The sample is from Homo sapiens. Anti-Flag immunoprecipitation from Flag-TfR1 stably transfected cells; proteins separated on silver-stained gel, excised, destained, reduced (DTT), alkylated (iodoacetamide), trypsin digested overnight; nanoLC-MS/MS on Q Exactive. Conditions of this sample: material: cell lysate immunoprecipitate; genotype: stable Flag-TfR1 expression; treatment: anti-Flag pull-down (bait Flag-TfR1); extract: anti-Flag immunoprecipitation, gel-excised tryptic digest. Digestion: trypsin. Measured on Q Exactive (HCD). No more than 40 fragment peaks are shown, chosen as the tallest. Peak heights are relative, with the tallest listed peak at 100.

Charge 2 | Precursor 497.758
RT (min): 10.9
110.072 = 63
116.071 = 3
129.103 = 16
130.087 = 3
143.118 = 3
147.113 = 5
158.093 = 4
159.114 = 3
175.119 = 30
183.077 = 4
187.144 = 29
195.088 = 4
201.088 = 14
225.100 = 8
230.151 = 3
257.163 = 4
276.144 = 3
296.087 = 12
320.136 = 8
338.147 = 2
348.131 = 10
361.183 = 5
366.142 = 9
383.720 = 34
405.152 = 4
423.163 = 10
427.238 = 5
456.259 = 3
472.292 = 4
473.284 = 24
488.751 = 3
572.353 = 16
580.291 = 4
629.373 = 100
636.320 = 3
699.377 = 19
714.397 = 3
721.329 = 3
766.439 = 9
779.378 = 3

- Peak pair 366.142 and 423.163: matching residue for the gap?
  Spacing 57.021 -> glycine (G), residue mass 57.021.

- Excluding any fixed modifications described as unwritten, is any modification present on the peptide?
  Yes. To report: an acetaldehyde adduct on the N-terminus.

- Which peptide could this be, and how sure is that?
  (+26)-DSHGVAQVR (85%); alternatively none of these (15%)

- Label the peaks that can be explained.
  110.072 = imm. H; 158.093 = y(1)-NH3; 175.119 = y(1); 195.088 = internal-HG; 201.088 = a(2); 225.100 = internal-SH; 257.163 = y(2)-NH3; 338.147 = a(3); 348.131 = b(3)-H2O; 366.142 = b(3); 383.720 = y(7)^2+; 405.152 = b(4)-H2O; 423.163 = b(4); 427.238 = y(8)^2+; 456.259 = y(4)-NH3; 473.284 = y(4); 488.751 = precursor-H2O^2+; 572.353 = y(5); 629.373 = y(6); 721.329 = b(7); 766.439 = y(7)

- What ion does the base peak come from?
  The annotation at m/z 629.373 is y(6), which stands for the last 6 residues (GVAQVR), charge 1+.

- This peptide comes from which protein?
  Small ribosomal subunit protein uS15 (RPS13, P62277), residues 56 to 64.

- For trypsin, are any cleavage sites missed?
  No, none.

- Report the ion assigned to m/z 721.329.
  The peak at m/z 721.329 comes from b(7), that is, the first 7 residues (DSHGVAQ), charge 1+.